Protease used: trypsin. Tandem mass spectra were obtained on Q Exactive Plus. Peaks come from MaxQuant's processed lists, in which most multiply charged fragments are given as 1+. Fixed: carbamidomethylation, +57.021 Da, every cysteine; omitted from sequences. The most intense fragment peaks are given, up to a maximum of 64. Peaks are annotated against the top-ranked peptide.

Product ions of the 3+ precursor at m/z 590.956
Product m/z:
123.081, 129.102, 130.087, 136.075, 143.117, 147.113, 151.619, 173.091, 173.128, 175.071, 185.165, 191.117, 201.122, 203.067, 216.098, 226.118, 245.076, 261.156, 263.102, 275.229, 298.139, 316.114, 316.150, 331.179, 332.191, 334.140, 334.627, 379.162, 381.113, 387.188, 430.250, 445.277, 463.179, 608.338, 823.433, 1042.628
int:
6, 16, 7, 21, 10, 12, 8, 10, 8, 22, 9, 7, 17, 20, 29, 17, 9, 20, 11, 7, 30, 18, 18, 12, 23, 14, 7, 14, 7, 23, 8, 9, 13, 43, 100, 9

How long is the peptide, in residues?
Peptide length = 16 residues.

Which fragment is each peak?
147.113 is y1 | 261.156 is y2 | 332.191 is y3 | 445.277 is y4 | 608.338 is y5 | 823.433 is y7 | 203.067 is b2 | 316.150 is b3 | 387.188 is b4 | 129.102 is y1-H2O | 130.087 is y1-NH3 | 298.139 is b3-H2O | 175.071 is a2 | 173.128 is int. SL-CO | 201.122 is int. SL | 216.098 is int. SQ | 245.076 is int. DE | 263.102 is int. FD | 316.114 is int. DEA | 334.140 is int. AFD | 379.162 is int. SQY | 463.179 is int. AFDE | 136.075 is immonium Y

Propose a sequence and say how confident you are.
DSLAFDEAVSQYLANK
Probability correct: 99%
Other candidates: none found